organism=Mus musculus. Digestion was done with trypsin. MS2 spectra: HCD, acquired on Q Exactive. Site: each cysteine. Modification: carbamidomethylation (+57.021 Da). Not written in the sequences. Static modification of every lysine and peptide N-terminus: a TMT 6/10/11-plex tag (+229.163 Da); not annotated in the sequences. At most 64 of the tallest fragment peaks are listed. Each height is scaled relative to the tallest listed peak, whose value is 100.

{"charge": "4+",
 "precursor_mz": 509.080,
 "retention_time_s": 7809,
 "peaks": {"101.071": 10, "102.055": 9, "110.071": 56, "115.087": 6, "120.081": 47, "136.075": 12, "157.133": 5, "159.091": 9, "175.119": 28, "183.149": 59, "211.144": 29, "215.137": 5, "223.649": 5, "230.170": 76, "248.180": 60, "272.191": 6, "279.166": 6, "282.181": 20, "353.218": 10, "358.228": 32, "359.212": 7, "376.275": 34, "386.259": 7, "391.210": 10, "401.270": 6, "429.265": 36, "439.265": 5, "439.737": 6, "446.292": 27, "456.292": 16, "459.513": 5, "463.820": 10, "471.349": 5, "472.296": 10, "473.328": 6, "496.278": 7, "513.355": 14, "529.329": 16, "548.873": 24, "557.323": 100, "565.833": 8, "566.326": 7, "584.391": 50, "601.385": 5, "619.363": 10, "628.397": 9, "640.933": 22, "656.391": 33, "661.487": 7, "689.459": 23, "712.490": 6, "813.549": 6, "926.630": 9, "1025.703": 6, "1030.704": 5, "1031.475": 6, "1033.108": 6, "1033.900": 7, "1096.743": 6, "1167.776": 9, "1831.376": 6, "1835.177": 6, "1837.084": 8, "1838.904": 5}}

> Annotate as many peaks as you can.
y1 = 175.12, y4 = 456.29, y5 = 813.55, y6 = 926.63, y6++ = 463.82, y7 = 1025.70, y7++ = 513.36, y8 = 1096.74, y8++ = 548.87, y9 = 1167.78, y9++ = 584.39, y10++ = 640.93, y11++ = 689.46, b1 = 358.23, b2 = 429.27, b3 = 557.32, b4 = 656.39, y4-NH3 = 439.27, a2 = 401.27, a3 = 529.33, a4 = 628.40, internal PL-CO = 183.15, internal PL = 211.14, internal PLA = 282.18, internal PLAA = 353.22, internal IK = 471.35, imm Q = 101.07, whole tag = 230.17

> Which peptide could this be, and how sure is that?
QAQVPLAAVIKPLAR (99%)

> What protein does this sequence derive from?
SEC24 homolog C, COPII coat complex component (Sec24c, G3X972), residues 392 to 406.

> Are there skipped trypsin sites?
None were missed.